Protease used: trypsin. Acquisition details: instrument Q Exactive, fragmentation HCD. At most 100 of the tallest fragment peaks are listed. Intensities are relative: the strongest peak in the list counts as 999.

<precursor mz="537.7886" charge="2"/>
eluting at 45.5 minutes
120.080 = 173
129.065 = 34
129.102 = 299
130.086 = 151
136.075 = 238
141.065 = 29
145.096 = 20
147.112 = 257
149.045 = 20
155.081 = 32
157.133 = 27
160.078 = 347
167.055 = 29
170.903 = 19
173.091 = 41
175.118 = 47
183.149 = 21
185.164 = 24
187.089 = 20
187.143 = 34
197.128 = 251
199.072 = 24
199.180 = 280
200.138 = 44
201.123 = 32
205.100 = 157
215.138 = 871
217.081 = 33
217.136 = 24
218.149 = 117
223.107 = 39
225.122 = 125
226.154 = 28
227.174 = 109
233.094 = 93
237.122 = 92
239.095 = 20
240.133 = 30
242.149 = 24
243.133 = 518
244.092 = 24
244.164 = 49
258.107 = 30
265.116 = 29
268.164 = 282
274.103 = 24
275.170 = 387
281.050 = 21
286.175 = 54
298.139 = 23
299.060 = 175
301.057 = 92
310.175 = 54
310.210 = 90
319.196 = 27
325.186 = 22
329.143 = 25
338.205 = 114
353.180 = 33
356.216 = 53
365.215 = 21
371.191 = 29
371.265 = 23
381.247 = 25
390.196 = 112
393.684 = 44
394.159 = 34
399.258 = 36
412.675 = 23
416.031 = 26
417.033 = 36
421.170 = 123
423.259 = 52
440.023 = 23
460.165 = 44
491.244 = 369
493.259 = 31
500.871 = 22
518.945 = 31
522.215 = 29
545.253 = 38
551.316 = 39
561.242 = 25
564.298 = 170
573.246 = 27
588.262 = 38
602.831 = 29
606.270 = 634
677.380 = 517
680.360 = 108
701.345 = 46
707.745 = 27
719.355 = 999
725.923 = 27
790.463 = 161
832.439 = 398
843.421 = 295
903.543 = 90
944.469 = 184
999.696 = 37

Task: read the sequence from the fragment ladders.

With m/z 537.7886 and charge 2+, the precursor has a neutral mass of 1073.563 Da.

Series: y; read from: C-terminus; start: water plus a proton (19.018):
y1 147.112: +128.094 = K
y2 218.149: +71.037 = A
y3 275.170: +57.021 = G
y4 390.196: +115.026 = D
y5 491.244: +101.048 = T
y6 606.270: +115.026 = D
y7 719.355: +113.085 = L/I
y8 832.439: +113.084 = L/I
Step from the last y ion to MH+: 242.13 = maybe E + L/I, or K + N; order not shown

b ions read from the N-terminal end; the starting point is a proton (1.007):
b2 243.133: +242.126 = maybe E + L/I, or K + N; order not shown
b3 356.216: +113.083 = L/I

Together the steps give <gap 242.126>LLDTDGAK, with each open stretch written as its mass. Each L may be isoleucine.

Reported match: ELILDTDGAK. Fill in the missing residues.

242.126: EL, 242.127 by calculation
Total: 1073.560 Da calculated, 1073.563 Da from the precursor.

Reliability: 99%
Peak annotations:
  129.065 internal GA
  129.102 y1-H2O
  130.086 y1-NH3
  147.112 y1
  199.072 internal DT-H2O
  199.180 internal LI-CO
  200.138 y2-H2O
  201.123 y2-NH3
  215.138 a2
  217.081 internal DT
  218.149 y2
  225.122 b2-H2O
  227.174 internal LI
  237.122 y5-H2O++
  243.133 b2
  244.092 internal DGA
  274.103 internal TDG
  275.170 y3
  338.205 b3-H2O
  356.216 b3
  390.196 y4
  491.244 y5
  588.262 y6-H2O
  606.270 y6
  701.345 y7-H2O
  719.355 y7
  832.439 y8
Probably mixed in: MTYEQLYK (2+, m/z 538.26): b2 233.094, y2 310.175, y3 423.259, y4 551.316, y5 680.360, y6 843.421, y7 944.469